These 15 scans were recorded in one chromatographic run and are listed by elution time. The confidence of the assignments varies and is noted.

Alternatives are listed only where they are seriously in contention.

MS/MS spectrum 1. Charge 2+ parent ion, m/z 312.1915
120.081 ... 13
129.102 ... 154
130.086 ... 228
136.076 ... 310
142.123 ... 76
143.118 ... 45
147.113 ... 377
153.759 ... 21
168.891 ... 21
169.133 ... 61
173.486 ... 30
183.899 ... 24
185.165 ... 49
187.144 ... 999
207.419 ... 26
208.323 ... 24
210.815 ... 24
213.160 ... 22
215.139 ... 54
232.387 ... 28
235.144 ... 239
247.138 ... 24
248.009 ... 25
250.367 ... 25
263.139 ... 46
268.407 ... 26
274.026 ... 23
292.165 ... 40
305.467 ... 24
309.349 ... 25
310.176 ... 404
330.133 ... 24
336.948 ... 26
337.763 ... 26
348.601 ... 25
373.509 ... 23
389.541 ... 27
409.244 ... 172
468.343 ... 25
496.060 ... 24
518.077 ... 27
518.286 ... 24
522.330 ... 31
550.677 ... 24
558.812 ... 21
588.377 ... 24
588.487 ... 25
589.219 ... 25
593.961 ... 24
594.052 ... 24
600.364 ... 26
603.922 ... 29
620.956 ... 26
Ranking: unassigned

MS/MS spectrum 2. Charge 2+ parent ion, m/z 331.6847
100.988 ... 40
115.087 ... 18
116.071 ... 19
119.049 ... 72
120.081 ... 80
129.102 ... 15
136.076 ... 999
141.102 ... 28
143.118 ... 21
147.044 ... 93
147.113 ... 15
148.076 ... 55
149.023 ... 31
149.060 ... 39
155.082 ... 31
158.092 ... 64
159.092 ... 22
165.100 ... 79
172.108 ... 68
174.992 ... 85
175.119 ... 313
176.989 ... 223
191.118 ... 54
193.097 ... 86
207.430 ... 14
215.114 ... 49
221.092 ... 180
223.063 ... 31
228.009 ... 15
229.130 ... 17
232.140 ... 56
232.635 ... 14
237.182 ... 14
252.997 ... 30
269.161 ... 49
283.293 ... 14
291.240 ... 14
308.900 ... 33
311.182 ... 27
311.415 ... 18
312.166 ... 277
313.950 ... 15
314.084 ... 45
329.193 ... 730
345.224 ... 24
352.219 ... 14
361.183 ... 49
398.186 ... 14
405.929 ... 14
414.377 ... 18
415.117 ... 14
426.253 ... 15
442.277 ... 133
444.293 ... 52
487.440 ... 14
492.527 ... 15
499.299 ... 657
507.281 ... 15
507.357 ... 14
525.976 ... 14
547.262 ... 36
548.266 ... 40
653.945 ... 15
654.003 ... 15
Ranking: unknown

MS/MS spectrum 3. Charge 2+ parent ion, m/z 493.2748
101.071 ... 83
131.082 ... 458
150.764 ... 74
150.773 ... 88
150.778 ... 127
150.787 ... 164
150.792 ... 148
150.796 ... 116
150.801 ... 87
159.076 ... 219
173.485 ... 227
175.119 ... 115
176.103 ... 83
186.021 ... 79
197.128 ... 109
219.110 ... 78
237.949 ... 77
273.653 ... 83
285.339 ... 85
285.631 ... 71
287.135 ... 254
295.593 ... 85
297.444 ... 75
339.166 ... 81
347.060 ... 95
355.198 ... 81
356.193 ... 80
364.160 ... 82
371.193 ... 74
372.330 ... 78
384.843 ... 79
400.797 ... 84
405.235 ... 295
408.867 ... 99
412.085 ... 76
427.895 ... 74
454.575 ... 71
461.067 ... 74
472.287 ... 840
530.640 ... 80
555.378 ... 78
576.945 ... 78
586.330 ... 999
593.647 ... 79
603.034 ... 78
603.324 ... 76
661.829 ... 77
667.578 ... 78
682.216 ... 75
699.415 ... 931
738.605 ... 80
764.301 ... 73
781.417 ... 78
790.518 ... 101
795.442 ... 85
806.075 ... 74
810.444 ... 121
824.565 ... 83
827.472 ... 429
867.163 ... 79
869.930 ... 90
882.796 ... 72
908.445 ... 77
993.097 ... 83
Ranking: no confident match

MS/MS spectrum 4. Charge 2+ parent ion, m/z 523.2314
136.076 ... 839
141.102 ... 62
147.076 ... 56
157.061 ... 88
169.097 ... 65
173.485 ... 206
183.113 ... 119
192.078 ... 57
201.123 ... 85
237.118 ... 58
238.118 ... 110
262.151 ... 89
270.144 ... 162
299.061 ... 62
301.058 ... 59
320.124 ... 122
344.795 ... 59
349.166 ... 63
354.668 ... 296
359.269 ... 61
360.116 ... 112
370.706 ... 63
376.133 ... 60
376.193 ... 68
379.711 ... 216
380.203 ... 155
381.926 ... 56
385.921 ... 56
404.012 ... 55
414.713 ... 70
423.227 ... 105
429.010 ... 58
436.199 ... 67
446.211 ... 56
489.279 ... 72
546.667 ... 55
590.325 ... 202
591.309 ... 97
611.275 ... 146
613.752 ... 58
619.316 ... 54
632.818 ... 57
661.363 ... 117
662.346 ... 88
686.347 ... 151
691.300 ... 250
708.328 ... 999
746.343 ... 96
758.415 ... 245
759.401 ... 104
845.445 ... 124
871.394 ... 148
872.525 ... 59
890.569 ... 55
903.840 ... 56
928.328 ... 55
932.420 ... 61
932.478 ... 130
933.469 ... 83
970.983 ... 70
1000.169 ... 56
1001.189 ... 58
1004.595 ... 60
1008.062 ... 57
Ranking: no confident match

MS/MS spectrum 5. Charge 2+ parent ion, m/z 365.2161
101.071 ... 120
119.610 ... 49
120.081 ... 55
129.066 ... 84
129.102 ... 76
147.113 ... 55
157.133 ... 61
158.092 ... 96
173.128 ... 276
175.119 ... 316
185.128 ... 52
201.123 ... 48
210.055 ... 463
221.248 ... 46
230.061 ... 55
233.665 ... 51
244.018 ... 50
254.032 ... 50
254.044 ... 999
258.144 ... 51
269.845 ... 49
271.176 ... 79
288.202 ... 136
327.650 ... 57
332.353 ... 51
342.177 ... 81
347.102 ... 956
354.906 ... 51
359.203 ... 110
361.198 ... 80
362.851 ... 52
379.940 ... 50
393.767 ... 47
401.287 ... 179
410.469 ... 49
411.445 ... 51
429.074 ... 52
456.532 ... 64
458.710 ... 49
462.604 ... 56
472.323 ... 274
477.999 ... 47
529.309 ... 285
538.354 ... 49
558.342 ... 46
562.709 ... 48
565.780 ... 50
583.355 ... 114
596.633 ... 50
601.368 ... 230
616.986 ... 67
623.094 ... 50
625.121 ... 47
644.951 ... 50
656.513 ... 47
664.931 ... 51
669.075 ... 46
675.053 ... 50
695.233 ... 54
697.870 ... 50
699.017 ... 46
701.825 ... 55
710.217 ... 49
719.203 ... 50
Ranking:
1. GAEALLR 90%
Explained intensity: 22%
Peak identities: 175.12 [y1], 472.32 [y4], 601.37 [y5], 401.29 [y3], 288.20 [y2], 101.07 [a2], 583.36 [y5-H2O], 158.09 [y1-NH3], 129.07 [b2], 271.18 [y2-NH3]

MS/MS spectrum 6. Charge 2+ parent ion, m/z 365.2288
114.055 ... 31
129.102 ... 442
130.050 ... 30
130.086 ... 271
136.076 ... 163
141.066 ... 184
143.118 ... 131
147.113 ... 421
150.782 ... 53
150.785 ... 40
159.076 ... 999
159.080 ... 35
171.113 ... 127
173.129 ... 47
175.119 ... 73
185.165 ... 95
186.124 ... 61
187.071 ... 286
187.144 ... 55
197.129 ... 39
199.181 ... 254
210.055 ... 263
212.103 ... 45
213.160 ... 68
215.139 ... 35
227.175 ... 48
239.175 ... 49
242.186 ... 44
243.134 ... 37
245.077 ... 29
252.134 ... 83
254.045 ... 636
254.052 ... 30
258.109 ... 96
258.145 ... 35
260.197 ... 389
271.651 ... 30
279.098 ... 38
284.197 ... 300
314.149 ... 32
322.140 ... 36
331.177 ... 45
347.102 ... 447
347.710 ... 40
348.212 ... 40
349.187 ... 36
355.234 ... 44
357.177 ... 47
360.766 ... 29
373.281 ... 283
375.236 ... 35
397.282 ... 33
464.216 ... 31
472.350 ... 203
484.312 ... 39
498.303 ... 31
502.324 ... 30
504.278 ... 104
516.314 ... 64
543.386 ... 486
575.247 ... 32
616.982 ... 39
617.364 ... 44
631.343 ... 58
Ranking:
1. DAAVLIK 80%
Peak identities: 159.08 [a2], 543.39 [y5], 129.10 [y1-H2O], 147.11 [y1], 260.20 [y2], 284.20 [AVL internal], 187.07 [b2], 373.28 [y3], 130.09 [y1-NH3], 199.18 [LI-CO internal], 472.35 [y4], 143.12 [AV-CO internal], 171.11 [AV internal], 258.11 [b3], 185.17 [VL-CO internal], 213.16 [VL internal], 227.18 [LI internal], 357.18 [b4], 242.19 [y2-H2O], 355.23 [AAVL internal], 397.28 [AVLI internal]

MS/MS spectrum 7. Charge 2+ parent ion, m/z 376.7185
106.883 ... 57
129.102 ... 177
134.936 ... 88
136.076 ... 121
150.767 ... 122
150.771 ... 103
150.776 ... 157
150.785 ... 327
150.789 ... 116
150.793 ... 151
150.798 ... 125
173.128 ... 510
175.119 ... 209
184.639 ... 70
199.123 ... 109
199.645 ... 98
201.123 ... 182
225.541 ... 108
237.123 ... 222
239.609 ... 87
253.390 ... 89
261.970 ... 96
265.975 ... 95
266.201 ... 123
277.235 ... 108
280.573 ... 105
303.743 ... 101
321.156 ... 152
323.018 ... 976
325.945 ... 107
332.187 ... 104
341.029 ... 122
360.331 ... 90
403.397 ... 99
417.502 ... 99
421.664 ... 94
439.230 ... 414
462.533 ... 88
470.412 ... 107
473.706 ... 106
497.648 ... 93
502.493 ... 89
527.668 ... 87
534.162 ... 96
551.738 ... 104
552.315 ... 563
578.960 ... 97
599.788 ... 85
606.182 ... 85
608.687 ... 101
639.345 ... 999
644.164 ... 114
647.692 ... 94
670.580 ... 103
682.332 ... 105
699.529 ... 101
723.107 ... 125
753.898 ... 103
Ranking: unknown

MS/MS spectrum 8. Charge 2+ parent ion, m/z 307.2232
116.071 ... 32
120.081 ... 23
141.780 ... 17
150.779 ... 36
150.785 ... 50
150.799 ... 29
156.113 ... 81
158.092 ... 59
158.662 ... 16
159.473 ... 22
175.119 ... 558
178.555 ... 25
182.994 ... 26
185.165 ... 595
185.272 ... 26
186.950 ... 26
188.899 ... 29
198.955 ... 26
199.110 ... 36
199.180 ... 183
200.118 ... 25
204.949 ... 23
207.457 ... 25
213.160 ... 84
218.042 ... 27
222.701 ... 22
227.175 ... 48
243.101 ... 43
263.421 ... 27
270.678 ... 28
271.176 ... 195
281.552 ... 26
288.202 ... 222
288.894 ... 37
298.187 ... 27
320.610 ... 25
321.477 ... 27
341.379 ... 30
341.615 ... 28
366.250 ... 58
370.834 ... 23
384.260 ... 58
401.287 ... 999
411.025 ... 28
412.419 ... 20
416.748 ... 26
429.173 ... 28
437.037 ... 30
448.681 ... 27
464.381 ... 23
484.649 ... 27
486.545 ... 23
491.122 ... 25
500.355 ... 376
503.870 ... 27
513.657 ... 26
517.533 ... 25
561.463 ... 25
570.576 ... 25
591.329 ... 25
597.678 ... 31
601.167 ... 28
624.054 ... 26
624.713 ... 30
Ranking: no peptide assigned

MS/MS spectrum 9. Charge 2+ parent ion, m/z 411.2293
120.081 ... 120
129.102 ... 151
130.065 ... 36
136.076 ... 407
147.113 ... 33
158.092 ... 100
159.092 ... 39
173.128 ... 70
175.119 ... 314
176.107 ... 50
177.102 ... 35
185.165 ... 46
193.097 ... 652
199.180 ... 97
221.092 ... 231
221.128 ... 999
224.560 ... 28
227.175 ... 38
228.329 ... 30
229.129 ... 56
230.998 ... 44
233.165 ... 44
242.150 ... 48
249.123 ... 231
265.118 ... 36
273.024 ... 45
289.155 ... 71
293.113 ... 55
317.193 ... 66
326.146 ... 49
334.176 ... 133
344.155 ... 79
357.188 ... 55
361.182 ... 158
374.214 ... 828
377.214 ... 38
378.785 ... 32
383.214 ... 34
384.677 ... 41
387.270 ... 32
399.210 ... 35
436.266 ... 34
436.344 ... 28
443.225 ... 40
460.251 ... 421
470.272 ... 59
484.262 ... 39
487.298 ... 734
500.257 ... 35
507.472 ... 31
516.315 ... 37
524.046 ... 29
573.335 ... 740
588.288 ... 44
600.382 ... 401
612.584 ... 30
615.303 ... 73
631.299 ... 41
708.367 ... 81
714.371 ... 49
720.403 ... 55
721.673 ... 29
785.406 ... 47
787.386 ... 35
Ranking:
1. TFLQGQK 50%
Peak identities: 221.13 [a2], 573.34 [y5], 460.25 [y4], 249.12 [b2], 129.10 [y1-H2O], 120.08 [immonium F], 720.40 [y6], 443.23 [y4-NH3], 147.11 [y1]

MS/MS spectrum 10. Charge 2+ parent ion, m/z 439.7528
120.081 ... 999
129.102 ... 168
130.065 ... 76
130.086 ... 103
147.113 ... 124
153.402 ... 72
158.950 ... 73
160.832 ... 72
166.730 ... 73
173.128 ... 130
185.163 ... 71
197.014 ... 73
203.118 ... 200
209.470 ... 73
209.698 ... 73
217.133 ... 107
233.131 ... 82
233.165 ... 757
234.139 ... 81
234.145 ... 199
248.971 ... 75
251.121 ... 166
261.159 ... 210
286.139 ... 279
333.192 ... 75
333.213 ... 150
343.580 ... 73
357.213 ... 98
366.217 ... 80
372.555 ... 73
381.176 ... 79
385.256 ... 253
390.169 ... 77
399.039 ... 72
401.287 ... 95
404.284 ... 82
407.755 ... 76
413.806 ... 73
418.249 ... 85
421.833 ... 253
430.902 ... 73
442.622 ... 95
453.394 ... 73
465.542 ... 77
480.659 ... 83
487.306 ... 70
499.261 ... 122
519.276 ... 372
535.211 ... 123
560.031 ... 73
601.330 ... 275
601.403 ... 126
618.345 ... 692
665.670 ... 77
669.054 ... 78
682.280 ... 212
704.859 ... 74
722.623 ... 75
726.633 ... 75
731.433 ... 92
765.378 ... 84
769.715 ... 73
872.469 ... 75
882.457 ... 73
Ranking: unknown

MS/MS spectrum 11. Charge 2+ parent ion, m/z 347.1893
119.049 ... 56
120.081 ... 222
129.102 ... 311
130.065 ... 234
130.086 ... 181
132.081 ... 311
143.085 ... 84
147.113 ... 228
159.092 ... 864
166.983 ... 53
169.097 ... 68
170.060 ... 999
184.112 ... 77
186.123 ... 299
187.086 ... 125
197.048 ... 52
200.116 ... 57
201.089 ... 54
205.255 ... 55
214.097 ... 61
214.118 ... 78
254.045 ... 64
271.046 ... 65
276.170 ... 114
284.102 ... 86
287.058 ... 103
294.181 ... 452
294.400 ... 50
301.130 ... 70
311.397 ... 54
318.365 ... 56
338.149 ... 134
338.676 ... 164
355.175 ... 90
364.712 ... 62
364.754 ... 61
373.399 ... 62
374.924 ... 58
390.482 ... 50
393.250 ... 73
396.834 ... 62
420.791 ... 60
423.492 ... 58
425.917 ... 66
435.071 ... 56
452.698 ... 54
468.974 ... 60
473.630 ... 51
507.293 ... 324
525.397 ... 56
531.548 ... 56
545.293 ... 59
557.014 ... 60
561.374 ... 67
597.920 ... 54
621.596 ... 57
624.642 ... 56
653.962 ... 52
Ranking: unknown

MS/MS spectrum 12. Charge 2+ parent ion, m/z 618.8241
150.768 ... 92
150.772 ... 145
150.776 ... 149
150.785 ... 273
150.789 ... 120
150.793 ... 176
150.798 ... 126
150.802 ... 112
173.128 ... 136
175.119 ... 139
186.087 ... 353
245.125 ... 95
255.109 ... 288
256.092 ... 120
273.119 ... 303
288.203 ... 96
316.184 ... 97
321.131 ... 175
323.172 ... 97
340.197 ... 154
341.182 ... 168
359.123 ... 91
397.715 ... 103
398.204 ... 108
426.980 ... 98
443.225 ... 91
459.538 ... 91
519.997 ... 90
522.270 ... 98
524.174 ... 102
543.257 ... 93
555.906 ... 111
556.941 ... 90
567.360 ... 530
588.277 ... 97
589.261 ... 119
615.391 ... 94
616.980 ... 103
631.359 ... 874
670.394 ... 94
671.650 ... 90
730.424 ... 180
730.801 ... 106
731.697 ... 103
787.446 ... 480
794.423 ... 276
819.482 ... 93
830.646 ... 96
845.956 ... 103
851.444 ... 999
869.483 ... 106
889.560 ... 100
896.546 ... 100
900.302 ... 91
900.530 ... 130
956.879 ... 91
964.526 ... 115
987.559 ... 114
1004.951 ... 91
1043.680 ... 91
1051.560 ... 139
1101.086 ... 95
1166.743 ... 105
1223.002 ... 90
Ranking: unidentified

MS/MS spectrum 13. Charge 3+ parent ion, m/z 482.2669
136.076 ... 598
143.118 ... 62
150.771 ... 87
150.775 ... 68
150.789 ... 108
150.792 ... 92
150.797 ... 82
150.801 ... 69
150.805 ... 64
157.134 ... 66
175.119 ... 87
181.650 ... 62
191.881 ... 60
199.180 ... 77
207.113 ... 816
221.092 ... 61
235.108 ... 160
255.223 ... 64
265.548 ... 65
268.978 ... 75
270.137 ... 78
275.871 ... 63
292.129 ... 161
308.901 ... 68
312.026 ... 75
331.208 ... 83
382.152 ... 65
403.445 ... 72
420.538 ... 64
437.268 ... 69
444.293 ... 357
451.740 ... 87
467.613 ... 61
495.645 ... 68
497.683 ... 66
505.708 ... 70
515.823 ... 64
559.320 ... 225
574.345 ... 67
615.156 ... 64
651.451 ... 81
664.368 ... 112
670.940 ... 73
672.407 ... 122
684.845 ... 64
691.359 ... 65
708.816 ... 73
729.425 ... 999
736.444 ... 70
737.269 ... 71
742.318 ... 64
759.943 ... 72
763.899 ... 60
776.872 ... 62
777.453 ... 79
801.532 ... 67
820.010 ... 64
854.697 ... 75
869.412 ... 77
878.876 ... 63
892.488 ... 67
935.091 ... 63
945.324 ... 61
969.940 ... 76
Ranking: none found

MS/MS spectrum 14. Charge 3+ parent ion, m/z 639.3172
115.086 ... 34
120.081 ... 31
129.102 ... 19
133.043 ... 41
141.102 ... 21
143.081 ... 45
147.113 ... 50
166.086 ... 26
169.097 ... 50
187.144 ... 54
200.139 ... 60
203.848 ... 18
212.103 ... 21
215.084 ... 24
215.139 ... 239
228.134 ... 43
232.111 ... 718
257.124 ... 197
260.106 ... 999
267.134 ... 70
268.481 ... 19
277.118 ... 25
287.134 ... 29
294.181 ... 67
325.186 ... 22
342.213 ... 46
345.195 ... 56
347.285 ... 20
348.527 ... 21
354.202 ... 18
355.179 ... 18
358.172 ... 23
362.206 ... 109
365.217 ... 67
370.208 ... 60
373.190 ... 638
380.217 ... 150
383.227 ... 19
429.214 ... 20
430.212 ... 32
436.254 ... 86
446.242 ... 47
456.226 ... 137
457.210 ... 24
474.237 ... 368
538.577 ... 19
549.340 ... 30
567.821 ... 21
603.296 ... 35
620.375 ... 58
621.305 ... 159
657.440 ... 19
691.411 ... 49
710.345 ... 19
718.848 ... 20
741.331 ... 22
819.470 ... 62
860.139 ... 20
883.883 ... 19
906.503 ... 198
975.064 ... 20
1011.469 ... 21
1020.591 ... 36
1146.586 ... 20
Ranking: none found

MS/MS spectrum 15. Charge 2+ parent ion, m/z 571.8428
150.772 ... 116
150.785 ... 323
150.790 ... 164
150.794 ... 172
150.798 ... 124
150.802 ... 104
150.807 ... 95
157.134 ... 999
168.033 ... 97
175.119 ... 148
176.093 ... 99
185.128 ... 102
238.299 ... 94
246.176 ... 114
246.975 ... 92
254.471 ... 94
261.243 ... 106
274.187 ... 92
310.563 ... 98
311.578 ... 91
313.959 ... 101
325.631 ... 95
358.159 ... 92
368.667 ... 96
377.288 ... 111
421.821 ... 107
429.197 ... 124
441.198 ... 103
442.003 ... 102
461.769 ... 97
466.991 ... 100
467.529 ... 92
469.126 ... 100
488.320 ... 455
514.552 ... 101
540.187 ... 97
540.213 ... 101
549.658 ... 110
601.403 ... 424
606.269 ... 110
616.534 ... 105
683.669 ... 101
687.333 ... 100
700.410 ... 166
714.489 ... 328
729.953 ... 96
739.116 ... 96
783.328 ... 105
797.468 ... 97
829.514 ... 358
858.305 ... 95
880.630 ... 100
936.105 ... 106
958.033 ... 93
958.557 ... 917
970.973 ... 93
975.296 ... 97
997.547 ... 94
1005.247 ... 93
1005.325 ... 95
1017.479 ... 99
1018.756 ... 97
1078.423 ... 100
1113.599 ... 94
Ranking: none found

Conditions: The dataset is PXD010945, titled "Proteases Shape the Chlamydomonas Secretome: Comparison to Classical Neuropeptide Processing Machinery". The analysed material came from Chlamydomonas reinhardtii. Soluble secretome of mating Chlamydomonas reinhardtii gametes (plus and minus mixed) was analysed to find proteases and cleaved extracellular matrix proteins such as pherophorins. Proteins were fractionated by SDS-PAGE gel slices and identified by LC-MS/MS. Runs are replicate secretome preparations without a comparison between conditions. The digestion used trypsin. MS instrument: Orbitrap Fusion.